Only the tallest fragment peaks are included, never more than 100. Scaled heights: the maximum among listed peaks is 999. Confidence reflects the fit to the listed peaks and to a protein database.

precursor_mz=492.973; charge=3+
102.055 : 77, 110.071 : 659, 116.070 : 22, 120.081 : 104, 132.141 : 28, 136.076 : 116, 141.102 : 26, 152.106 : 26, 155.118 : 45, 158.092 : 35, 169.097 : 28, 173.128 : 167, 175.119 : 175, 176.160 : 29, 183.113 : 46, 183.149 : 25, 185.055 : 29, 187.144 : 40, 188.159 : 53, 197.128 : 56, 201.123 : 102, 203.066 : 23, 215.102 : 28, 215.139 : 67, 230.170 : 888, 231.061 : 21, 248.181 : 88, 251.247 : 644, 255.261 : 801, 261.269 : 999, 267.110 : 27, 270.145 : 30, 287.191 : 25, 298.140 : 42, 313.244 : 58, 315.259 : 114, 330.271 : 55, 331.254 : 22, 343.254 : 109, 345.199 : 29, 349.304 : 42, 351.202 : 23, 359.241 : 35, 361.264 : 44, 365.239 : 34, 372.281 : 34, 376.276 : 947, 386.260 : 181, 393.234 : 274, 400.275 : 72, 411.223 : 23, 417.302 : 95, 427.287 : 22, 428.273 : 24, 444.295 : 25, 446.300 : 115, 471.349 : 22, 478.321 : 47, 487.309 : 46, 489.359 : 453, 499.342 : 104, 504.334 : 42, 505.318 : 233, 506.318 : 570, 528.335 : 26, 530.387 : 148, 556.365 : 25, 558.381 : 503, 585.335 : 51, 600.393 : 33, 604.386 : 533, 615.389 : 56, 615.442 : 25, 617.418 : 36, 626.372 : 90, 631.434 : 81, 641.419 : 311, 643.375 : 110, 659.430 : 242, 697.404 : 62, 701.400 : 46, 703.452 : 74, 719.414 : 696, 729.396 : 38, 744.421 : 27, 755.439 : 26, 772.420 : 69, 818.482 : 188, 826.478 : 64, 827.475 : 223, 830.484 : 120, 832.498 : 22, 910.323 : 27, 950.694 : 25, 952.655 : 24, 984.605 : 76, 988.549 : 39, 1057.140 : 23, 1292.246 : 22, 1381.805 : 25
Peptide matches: {"SK(tmt)LTVDDIK(tmt)": "99%"}
Modified residues: a TMT 6/10/11-plex tag on K2 and a TMT 6/10/11-plex tag on K9; Formula: C60[13C]8H119N13[15N]2O20; Monoisotopic mass: 1475.8965 Da; Explained intensity: 39%; Bond coverage: 6 of 8; Protein match: Glucose-6-phosphate 1-dehydrogenase (MGAL_10B052569, A0A8B6F4F8); Organism: Mytilus galloprovincialis; Observed mass: 1475.897 Da; Residues whose order the peaks leave open: S1-L3
Annotated peaks:
230.170: cleaved tag
351.202: y4-H2O^2+
376.276: y1
417.302: a2
427.287: b2-H2O
428.273: b2-NH3
471.349: y2-H2O
489.359: y2
530.387: a3
558.381: b3
604.386: y3
631.434: a4
641.419: b4-H2O
659.430: b4
701.400: y4-H2O
719.414: y4
818.482: y5
988.549: b7

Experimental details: Origin (species): Mytilus galloprovincialis. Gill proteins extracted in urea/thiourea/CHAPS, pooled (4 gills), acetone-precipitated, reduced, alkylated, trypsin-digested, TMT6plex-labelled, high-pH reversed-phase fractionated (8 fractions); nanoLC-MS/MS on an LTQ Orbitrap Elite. Experimental condition: run type: fraction series; material: gills; mixed conditions: control, solvent control (acetone) and TDCPP 10 µg/L at 7 and 28 days; extract: high pH reversed-phase peptide fraction; fraction: fraction 4. Proteolysis: trypsin. The spectra were recorded on LTQ Orbitrap Elite.